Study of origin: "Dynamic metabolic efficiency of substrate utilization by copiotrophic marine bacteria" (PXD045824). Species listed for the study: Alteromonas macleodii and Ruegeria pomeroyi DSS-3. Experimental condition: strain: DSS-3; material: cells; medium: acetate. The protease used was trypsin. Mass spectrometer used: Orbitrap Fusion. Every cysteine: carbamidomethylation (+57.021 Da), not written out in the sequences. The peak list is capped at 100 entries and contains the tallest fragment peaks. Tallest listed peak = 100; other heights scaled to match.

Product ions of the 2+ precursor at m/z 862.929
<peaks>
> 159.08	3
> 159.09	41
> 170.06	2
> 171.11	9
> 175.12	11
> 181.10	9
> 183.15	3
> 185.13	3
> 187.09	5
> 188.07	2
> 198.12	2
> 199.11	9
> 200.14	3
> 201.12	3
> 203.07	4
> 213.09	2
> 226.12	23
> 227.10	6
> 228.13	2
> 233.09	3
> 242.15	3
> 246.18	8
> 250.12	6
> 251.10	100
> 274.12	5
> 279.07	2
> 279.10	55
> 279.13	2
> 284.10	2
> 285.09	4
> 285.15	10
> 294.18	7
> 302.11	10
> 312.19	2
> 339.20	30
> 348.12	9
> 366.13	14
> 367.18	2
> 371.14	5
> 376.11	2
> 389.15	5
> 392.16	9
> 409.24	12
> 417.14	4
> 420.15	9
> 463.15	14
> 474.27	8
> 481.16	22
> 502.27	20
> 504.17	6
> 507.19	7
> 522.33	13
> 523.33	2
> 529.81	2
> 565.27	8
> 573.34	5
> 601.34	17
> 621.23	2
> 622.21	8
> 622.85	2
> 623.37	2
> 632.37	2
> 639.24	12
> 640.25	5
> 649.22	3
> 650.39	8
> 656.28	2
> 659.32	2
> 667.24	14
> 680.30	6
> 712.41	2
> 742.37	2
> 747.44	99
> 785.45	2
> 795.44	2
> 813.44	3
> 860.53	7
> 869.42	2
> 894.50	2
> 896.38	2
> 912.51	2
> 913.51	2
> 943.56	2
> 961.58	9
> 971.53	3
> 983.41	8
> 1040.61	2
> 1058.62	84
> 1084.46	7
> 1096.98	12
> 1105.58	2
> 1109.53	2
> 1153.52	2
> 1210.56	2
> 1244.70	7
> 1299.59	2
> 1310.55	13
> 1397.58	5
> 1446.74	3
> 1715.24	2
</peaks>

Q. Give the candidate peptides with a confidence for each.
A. {"DYSDWPTIPQLYVK": 0.99}

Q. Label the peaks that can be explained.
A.
m/z 246.18: y(2)
m/z 409.24: y(3)
m/z 522.33: y(4)
m/z 650.39: y(5)
m/z 747.44: y(6)
m/z 860.53: y(7)
m/z 961.58: y(8)
m/z 1058.62: y(9)
m/z 529.81: y(9)²⁺
m/z 1244.70: y(10)
m/z 622.85: y(10)²⁺
m/z 279.10: b(2)
m/z 366.13: b(3)
m/z 481.16: b(4)
m/z 667.24: b(5)
m/z 943.56: y(8)-H2O
m/z 1040.61: y(9)-H2O
m/z 348.12: b(3)-H2O
m/z 463.15: b(4)-H2O
m/z 649.22: b(5)-H2O
m/z 1299.59: b(11)-NH3
m/z 251.10: a(2)
m/z 639.24: a(5)
m/z 171.11: internal PT-CO
m/z 181.10: internal PT-H2O
m/z 198.12: internal PQ-CO
m/z 199.11: internal PT
m/z 203.07: internal SD
m/z 226.12: internal PQ
m/z 242.15: internal QL
m/z 274.12: internal DW-CO
m/z 294.18: internal PTI-H2O
m/z 302.11: internal DW
m/z 312.19: internal PTI
m/z 339.20: internal IPQ
m/z 371.14: internal SDW-H2O
m/z 389.15: internal SDW
m/z 502.27: internal PQLY
m/z 601.34: internal PQLYV
m/z 159.09: imm. W

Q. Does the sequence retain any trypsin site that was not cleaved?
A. It has none.

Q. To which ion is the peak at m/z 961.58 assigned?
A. That's y(8) at m/z 961.58, in other words the last 8 residues (TIPQLYVK), charge 1+.

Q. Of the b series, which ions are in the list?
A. b2, b3, b4 and b5.

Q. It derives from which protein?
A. Glutaredoxin (SPO1868, Q5LSA0, Ruegeria pomeroyi), residues 64 to 77.